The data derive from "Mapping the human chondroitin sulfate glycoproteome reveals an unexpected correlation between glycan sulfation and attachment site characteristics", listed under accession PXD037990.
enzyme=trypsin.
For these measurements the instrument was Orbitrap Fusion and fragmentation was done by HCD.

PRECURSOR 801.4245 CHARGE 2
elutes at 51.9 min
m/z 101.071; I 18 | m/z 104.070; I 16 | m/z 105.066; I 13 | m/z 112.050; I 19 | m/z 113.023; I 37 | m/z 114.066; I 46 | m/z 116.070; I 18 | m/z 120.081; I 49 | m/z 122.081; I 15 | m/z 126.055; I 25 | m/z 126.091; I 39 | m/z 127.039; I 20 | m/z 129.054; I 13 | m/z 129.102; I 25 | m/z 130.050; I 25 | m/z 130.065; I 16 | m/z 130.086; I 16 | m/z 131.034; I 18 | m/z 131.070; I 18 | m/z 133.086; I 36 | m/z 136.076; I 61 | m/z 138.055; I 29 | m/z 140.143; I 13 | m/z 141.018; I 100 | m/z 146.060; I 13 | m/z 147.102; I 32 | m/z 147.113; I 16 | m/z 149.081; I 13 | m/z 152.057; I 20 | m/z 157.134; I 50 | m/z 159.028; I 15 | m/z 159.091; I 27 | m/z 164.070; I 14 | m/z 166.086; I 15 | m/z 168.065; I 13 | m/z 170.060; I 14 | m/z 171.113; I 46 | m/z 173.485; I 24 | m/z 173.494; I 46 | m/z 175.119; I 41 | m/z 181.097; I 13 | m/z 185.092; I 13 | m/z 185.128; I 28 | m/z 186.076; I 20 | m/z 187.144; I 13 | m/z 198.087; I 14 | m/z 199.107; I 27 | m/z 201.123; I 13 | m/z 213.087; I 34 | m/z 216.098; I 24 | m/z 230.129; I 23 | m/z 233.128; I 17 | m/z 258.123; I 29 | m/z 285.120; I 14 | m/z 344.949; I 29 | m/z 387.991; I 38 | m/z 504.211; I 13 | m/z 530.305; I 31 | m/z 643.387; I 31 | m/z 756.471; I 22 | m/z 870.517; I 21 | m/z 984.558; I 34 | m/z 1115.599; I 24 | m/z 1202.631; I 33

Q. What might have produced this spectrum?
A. ALSQSMNNLLNQIR, near certain

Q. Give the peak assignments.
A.
101.07 → imm. Q
157.13 → a(2)
175.12 → y(1)
185.13 → b(2)
530.31 → y(4)
643.39 → y(5)
756.47 → y(6)
870.52 → y(7)
984.56 → y(8)
1115.60 → y(9)
1202.63 → y(10)

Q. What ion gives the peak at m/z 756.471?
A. Ion: y(6). m/z: 756.471. Corresponds to the last 6 residues (LLNQIR), charge 1+.

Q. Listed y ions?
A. y1, y4, y5, y6, y7, y8, y9 and y10.

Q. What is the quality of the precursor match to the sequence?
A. Calculated m/z: 801.4250; error: -0.7 ppm.